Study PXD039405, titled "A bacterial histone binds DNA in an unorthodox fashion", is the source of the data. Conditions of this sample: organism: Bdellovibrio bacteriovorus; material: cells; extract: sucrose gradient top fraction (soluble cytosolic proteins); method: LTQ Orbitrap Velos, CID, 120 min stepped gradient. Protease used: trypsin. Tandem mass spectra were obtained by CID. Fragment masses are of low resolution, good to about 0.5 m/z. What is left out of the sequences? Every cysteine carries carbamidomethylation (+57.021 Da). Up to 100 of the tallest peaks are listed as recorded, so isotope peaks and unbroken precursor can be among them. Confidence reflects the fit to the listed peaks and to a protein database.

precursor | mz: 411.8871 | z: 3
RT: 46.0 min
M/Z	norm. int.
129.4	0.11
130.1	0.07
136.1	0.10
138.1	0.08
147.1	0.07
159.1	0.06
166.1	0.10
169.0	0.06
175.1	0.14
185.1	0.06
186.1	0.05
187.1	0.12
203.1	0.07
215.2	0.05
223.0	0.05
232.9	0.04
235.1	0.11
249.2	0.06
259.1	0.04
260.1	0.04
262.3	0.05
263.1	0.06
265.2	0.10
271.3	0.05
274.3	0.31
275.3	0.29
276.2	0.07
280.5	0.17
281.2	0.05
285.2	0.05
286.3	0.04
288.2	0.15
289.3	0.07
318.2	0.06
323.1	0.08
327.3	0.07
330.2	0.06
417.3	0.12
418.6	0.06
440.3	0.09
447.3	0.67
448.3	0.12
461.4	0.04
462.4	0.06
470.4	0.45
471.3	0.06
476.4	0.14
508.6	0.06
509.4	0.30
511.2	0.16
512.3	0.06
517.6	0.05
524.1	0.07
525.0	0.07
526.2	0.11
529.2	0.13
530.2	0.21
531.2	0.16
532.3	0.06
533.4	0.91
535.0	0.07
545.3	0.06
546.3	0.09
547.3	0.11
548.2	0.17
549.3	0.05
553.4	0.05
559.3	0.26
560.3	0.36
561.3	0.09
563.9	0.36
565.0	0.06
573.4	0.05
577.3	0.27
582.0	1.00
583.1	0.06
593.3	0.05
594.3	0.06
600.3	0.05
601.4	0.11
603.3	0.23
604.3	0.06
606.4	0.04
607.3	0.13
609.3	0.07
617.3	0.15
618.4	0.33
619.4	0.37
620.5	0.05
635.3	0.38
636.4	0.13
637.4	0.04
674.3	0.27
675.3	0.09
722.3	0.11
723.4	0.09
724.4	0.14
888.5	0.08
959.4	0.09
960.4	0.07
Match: APNDIYIGDKK
Estimated probability: 99%
Other possibilities: -
Molecular formula: C55H88N14O18; Monoisotopic mass: 1232.6401 Da; Precursor error: -0.5 ppm; Neutral mass: 1232.639 Da
Interpreted peaks: y10++ (582.0); y9++ (533.4); y4 (447.3); y5 (560.3); b6 (674.3); y5++ (280.5); b5 (511.2); y8++ (476.4); y4 M+1 (448.3); b3-H2O (265.2); Y immonium (136.1); b9 (959.4); y5 M+1 (561.3); b6 M+1 (675.3); y2++ (138.1); y1-NH3 (130.1); y1 (147.1); b9 M+1 (960.4); b2 (169.0); b5 M+1 (512.3)